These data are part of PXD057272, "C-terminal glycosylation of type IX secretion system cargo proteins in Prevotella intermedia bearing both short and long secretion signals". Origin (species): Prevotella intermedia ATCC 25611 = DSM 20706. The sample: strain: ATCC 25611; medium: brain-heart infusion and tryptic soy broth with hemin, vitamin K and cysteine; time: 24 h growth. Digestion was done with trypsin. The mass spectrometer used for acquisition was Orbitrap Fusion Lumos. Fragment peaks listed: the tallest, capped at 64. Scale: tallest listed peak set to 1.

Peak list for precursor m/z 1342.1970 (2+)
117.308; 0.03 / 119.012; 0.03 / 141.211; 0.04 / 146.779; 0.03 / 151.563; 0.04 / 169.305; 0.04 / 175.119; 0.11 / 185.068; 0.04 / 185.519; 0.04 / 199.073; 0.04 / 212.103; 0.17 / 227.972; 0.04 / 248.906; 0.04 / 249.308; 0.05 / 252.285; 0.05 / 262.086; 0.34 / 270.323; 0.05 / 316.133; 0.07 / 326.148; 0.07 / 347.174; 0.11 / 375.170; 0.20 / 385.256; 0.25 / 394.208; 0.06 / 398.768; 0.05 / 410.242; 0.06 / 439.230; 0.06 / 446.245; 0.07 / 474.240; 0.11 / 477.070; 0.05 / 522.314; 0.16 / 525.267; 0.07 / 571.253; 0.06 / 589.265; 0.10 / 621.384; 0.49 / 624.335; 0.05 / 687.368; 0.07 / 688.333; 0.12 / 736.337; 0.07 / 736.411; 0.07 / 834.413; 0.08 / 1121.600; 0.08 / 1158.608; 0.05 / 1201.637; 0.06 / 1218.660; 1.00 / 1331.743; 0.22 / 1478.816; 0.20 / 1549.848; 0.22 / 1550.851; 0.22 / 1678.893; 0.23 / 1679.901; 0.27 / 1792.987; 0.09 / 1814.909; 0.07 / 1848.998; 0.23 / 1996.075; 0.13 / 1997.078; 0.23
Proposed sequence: GGM(ox)IVDVFGIEAFLPGSQIDVHPIR
Assignment confidence: very high
Molecular formula: C122H191N31O35S
Calculated mass: 2682.3840 Da
Precursor error: -1.7 ppm
Bond coverage: 17 of 24
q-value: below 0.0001
Observed mass: 2682.379 Da
Residues whose order the peaks leave open: G1-M3, G9-I10, G16-I19, P23-I24
Fragment ions: [(1218.660, "y11"), (621.384, "y5"), (262.086, "b3"), (1679.901, "y15 iso1"), (385.256, "y3"), (1848.998, "y17"), (1678.893, "y15"), (1997.078, "y18 iso1"), (1550.851, "y14 iso1"), (1331.743, "y12"), (1549.848, "y14"), (375.170, "b4"), (1478.816, "y13"), (522.314, "y4"), (1996.075, "y18"), (688.333, "b7"), (347.174, "a4"), (175.119, "y1"), (474.240, "b5"), (589.265, "b6"), (1121.600, "y10"), (525.267, "b6-CH4SO"), (736.411, "y6"), (446.245, "a5"), (1201.637, "y11-NH3"), (571.253, "b6-H2O"), (410.242, "b5-CH4SO"), (624.335, "b7-CH4SO")]